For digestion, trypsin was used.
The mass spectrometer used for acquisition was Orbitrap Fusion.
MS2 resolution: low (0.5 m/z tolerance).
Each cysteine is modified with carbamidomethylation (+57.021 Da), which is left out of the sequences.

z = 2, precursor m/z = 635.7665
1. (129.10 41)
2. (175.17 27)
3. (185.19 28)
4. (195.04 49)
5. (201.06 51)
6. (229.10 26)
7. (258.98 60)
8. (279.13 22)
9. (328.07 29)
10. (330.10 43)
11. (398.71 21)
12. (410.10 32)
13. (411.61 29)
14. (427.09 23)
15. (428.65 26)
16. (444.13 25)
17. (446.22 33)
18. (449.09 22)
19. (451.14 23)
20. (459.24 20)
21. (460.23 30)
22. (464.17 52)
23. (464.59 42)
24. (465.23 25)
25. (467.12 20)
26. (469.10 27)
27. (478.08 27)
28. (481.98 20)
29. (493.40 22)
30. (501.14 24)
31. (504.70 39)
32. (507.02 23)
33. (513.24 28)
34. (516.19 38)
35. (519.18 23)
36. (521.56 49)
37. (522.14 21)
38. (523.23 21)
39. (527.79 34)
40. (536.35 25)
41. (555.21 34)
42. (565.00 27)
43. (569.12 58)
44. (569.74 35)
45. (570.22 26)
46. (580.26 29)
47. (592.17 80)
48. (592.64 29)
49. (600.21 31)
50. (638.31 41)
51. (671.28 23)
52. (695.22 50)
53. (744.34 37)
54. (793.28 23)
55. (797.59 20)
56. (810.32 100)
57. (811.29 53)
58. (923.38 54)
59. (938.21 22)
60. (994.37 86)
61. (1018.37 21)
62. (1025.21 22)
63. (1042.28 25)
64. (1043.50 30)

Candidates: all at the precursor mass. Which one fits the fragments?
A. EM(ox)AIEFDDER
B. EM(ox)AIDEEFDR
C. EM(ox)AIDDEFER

(C)
The counts of b and y ions that match are 4 for A, 5 for B and 7 for C.

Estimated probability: 99%
Matched peaks: 175.17 y1; 258.98 b2-H2O; 330.10 b3-H2O; 451.14 y3; 580.26 y4; 695.22 y5; 793.28 y6-NH3; 810.32 y6; 811.29 y6+i; 923.38 y7; 994.37 y8